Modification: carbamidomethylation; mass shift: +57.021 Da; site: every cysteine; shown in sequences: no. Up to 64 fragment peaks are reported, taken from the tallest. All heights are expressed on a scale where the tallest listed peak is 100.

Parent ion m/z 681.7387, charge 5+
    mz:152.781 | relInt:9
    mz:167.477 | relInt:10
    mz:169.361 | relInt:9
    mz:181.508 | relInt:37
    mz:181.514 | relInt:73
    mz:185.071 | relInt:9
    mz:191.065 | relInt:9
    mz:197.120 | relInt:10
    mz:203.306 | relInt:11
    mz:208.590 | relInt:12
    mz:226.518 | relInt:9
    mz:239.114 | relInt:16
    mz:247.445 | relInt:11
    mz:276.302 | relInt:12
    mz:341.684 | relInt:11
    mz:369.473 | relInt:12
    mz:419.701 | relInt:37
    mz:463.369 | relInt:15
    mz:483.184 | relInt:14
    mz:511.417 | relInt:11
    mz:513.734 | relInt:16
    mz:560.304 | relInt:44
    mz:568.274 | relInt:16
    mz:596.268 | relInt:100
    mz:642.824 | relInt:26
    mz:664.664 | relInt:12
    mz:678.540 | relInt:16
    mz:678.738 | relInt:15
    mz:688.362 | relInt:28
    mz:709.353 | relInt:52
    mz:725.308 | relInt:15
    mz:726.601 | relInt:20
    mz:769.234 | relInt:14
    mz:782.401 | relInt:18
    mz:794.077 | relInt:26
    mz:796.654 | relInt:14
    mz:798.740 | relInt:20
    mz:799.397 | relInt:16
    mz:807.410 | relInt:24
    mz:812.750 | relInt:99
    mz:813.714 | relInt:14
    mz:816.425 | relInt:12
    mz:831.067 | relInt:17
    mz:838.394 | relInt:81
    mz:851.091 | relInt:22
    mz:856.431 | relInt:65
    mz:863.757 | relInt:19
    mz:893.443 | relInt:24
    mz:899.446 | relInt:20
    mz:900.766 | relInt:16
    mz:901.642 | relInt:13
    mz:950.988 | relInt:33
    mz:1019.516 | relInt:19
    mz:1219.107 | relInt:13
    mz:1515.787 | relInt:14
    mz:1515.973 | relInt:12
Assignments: y5+ (560.304), y6+ (688.362), y7+ (816.425), y22+++ (812.750), y23+++ (856.431), y24+++ (899.446), b2+ (239.114), b4+ (483.184), b5+ (596.268), b6+ (709.353), b7+ (838.394), b7++ (419.701), b9++ (513.734), b23+++ (863.757), y7-NH3+ (799.397), a5+ (568.274)
Match: THDELLEMGSAALHEINEKLEEVQQGIQDK (0.90)
PTMs: none | Formula: C144H234N40O53S | Calculated monoisotopic mass: 3403.6566 Da | Precursor mass error: +0.2 ppm | Explained intensity: 48% | Protein match: non-specific serine/threonine protein kinase (CHLRE_12g514650v5, Q6UPR0) | Measured neutral mass: 3403.657 Da | Residues the ladder does not order: T1-H2, D3-E4, S10-V23, G26-K30

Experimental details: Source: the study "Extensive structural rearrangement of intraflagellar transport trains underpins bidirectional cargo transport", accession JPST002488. Sample from Chlamydomonas reinhardtii. Sample conditions: strain: CC-4422 (dhc1b-3, mt+); genotype: dhc1b-3 temperature-sensitive dynein-2 heavy chain mutant; material: cilia; treatment: 34 °C for 10 hours, in situ DSSO cross-linking; medium: Tris-acetate-phosphate (TAP); extract: DSSO cross-linked peptides, size exclusion chromatography fraction; fraction: SEC A4. The proteins underwent trypsin digestion. Spectra were acquired on Orbitrap Eclipse.